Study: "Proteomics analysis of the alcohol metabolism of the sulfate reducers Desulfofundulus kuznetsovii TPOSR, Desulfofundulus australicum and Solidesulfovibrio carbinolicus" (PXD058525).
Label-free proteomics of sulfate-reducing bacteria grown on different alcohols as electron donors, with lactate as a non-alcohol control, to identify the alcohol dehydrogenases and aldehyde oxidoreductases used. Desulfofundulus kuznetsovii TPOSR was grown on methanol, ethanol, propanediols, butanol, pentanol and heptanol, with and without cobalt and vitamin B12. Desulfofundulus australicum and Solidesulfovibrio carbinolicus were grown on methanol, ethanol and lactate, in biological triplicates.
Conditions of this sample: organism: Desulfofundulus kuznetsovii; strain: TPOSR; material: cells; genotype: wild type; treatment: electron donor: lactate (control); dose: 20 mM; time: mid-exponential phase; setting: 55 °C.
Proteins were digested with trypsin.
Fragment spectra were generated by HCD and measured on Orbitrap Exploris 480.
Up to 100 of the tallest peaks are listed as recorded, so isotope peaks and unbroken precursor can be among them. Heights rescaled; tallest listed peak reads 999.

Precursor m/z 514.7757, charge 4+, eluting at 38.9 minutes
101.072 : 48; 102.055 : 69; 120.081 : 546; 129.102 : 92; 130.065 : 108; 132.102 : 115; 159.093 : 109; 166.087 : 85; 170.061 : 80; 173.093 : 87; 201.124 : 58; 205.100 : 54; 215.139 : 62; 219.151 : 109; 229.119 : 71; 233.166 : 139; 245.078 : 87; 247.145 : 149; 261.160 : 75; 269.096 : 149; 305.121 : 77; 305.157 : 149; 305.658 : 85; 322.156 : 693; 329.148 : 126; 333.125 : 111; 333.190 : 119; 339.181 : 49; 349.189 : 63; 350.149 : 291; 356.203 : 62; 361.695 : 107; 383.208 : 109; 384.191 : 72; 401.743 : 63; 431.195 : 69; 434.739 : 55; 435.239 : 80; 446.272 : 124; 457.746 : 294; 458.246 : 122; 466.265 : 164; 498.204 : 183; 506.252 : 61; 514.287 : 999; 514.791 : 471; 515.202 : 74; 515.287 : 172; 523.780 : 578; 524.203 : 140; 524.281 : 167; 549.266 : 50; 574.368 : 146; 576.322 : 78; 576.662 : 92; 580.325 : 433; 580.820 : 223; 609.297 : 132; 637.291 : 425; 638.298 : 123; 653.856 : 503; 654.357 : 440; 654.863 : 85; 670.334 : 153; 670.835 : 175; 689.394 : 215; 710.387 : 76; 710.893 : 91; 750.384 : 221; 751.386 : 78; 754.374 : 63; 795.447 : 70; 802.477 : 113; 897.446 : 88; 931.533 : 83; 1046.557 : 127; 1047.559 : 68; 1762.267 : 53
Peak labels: immonium E = 102.055; immonium F = 120.081; a2 = 173.093; LD-CO internal = 201.124; LD internal = 229.119; IF-CO internal = 233.166; DE internal = 245.078; IF internal = 261.160; y3 = 333.190; y7++ = 401.743; y4 = 446.272; y8-NH3++ = 457.746; y8-NH3++ M+1 = 458.246; y8++ = 466.265; y9++ = 523.780; b5 = 524.203; y9++ M+1 = 524.281; y5 = 574.368; y15+++ = 576.322; y15+++ M+1 = 576.662; y10++ = 580.325; a6 = 609.297; b6 = 637.291; b6 M+1 = 638.298; y11++ = 653.856; y11++ M+1 = 654.357; y11++ M+2 = 654.863; y6 = 689.394; y12++ = 710.387; y12++ M+1 = 710.893; b7 = 750.384; b7 M+1 = 751.386; y14++ = 795.447; y7 = 802.477; b8 = 897.446; y8 = 931.533; y9 = 1046.557; y9 M+1 = 1047.559
Matches:
1. AEEHGIIFLDEIDKIASR: 0.99
Modified residues: none
Elemental formula: C91H146N24O30
Error: +4.9 ppm
Intensity explained: 52%
Bonds covered: 13 of 17
Order taken from the database: A1-E3, A16-R18